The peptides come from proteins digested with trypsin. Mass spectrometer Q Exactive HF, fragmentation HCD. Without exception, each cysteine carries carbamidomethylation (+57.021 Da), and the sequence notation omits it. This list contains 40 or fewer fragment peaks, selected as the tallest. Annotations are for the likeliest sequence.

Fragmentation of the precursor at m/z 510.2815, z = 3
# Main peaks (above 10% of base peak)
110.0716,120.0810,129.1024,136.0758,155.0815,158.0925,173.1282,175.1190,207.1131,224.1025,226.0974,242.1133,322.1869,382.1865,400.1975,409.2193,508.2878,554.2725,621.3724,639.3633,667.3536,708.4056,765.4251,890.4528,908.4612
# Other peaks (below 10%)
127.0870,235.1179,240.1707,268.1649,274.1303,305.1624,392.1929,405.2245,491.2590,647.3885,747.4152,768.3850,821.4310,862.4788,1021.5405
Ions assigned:
| m/z | ion |
|---|---|
| 110.07 | imm(H) |
| 120.08 | imm(F) |
| 127.09 | PG-CO internal |
| 129.10 | y1-H2O |
| 136.08 | imm(Y) |
| 155.08 | PG internal |
| 224.10 | PGS-H2O internal |
| 235.12 | HP internal |
| 242.11 | PGS internal |
| 268.16 | PGL internal |
| 382.19 | b3-H2O |
| 400.20 | b3 |
| 405.22 | HPGL internal |
| 491.26 | y4-NH3 |
| 554.27 | b5 |
| 621.37 | y5 |
| 639.36 | a6 |
| 667.35 | b6 |
| 708.41 | y6 |
| 747.42 | y7-H2O |
| 765.43 | y7 |
| 821.43 | b8 |
| 862.48 | y8 |
| 890.45 | b9-H2O |
| 908.46 | b9 |
| 1021.54 | b10 |
Call: YVHPGLPGSLVS[Formyl]FK
ID confidence: high
Modifications: formylation on S12
Elemental formula: C73H109N17O19
Precursor mass error: +9.2 ppm
Explained intensity: 58%
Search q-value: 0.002